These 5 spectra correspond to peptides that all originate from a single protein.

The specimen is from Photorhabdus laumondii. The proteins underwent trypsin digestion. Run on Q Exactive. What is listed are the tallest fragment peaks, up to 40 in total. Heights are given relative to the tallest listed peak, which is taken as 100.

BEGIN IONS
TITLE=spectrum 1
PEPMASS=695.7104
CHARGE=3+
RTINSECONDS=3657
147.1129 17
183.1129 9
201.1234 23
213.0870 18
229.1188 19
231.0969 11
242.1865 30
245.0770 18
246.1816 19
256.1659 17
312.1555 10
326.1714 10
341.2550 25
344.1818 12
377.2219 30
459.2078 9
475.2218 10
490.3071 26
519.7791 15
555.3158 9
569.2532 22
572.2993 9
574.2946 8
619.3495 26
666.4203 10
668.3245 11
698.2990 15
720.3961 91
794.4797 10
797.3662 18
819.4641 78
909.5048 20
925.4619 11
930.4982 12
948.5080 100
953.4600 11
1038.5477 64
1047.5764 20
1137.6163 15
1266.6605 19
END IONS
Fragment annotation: 147.1129 (y1), 183.1129 (internal VT-H2O), 201.1234 (internal VT), 213.0870 (internal PD), 229.1188 (internal DI), 231.0969 (internal TE), 242.1865 (b2), 245.0770 (internal DE), 246.1816 (y2), 312.1555 (internal VPD), 326.1714 (internal PDI), 341.2550 (b3), 344.1818 (internal TEI), 377.2219 (y3), 459.2078 (internal EVTE), 475.2218 (internal TEIM), 490.3071 (y4), 519.7791 (b10^2+), 569.2532 (internal PDIGAD), 619.3495 (y5), 666.4203 (b6), 720.3961 (y6), 794.4797 (b8), 819.4641 (y7), 909.5048 (b9), 930.4982 (y8-H2O), 948.5080 (y8), 1038.5477 (b10), 1047.5764 (y9), 1137.6163 (b11), 1266.6605 (b12)
Ranking:
1. IKVPDIGADEVEVTEIMVK (0.99)

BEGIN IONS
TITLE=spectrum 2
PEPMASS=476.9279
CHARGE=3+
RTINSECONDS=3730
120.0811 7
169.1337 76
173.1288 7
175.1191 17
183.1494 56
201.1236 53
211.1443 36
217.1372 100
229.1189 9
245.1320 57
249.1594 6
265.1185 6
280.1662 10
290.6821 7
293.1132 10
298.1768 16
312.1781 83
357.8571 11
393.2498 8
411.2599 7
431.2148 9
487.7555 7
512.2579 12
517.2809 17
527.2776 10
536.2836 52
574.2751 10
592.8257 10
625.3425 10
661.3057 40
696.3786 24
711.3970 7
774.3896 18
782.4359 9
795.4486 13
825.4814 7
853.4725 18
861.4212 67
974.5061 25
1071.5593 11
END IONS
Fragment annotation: 120.0811 (imm. F), 173.1288 (internal LS-CO), 175.1191 (y1), 183.1494 (internal LP-CO), 201.1236 (internal LS), 211.1443 (internal LP), 217.1372 (a2), 245.1320 (b2), 280.1662 (internal PLS-H2O), 298.1768 (internal PLS), 312.1781 (y2), 357.8571 (y9^3+), 411.2599 (internal LPLS), 431.2148 (y7^2+), 487.7555 (y8^2+), 527.2776 (y9-H2O^2+), 536.2836 (y9^2+), 574.2751 (y4), 592.8257 (y10^2+), 661.3057 (y5), 774.3896 (y6), 861.4212 (y7), 974.5061 (y8), 1071.5593 (y9)
Ranking:
1. LMLPLSLSFDHR (0.99)

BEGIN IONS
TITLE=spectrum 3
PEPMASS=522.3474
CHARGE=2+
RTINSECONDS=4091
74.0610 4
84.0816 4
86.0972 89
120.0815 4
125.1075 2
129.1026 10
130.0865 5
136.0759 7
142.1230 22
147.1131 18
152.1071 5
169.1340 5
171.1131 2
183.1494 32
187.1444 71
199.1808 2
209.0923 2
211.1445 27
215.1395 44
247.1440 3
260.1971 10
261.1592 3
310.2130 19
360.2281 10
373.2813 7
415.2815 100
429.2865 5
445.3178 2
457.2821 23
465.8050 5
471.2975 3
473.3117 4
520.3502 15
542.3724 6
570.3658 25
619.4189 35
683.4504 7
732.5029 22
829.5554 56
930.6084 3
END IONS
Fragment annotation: 74.0610 (imm. T), 84.0816 (imm. K-NH3), 86.0972 (imm. L/I), 120.0815 (imm. F), 129.1026 (y1-H2O), 130.0865 (y1-NH3), 147.1131 (y1), 183.1494 (internal PL-CO), 187.1444 (a2), 211.1445 (internal PL), 215.1395 (b2), 247.1440 (internal VF), 260.1971 (y2), 261.1592 (internal FI), 310.2130 (y5^2+), 360.2281 (internal LVF), 373.2813 (y3), 415.2815 (y7^2+), 457.2821 (internal PLVF), 465.8050 (y8^2+), 473.3117 (internal LVFI), 520.3502 (y4), 570.3658 (internal PLVFI), 619.4189 (y5), 683.4504 (internal PLVFII), 732.5029 (y6), 829.5554 (y7), 930.6084 (y8)
Ranking:
1. ITPLVFIIK (0.99)

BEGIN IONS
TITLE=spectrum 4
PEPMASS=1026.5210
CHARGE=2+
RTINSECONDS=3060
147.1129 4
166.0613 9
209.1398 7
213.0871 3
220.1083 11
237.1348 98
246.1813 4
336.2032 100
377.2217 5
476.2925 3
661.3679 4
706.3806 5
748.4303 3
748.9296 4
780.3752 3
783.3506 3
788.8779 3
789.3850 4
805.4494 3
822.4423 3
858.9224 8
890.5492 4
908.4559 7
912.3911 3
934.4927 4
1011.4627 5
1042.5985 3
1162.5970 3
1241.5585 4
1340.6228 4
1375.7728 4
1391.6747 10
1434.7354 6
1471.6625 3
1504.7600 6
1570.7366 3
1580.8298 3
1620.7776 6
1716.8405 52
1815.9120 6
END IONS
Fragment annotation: 147.1129 (y1), 209.1398 (a2), 213.0871 (internal PD), 237.1348 (b2), 246.1813 (y2), 336.2032 (b3), 377.2217 (y3), 476.2925 (y4), 661.3679 (b6), 706.3806 (y6), 788.8779 (b15^2+), 789.3850 (b15^2+ M+1), 805.4494 (y7), 858.9224 (y16^2+), 908.4559 (y17^2+), 934.4927 (y8), 1162.5970 (y10), 1391.6747 (y13), 1504.7600 (y14), 1716.8405 (y16), 1815.9120 (y17)
Ranking:
1. VHVPDIGGDEVEVTEVMVK (0.99)

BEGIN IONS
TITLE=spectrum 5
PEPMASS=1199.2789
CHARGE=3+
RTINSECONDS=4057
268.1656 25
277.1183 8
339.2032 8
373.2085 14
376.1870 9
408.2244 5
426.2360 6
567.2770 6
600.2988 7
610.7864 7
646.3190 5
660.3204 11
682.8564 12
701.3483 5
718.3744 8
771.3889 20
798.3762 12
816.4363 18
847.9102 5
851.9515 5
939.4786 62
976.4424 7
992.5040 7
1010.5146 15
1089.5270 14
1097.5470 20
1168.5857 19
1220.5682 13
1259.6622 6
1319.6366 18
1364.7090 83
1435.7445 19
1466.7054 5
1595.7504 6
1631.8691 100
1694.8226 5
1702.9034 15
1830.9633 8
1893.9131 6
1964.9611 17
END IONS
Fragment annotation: 268.1656 (internal APV), 277.1183 (internal FE), 339.2032 (internal AAPV), 373.2085 (y3), 376.1870 (internal VFE), 426.2360 (internal PVASA), 567.2770 (internal PAPTAE), 600.2988 (b6), 610.7864 (b12^2+), 660.3204 (b13^2+), 682.8564 (y14^2+), 701.3483 (b7), 718.3744 (y15^2+), 771.3889 (y7), 798.3762 (b15^2+), 816.4363 (y17^2+), 847.9102 (b16^2+), 851.9515 (y18^2+), 939.4786 (y9), 976.4424 (b10), 992.5040 (y10-H2O), 1010.5146 (y10), 1089.5270 (b11), 1097.5470 (y11), 1168.5857 (y12), 1220.5682 (b12), 1319.6366 (b13), 1364.7090 (y14), 1435.7445 (y15), 1466.7054 (b14), 1595.7504 (b15), 1631.8691 (y17), 1694.8226 (b16), 1702.9034 (y18), 1830.9633 (y20), 1893.9131 (b19), 1964.9611 (b20)
Ranking:
1. AGDKVETGSMIMVFEVAGAAPVAPVASAPAPTAEPEK (0.99)

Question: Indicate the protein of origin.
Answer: Acetyltransferase component of pyruvate dehydrogenase complex (aceF, A0A6L9JLF1).

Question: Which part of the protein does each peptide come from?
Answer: IKVPDIGADEVEVTEIMVK (5-23), VHVPDIGGDEVEVTEVMVK (111-129), AGDKVETGSMIMVFEVAGAAPVAPVASAPAPTAEPEK (167-203), ITPLVFIIK (359-367), LMLPLSLSFDHR (495-506).

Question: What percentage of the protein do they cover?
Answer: A total of 96 of 532 residues (18%).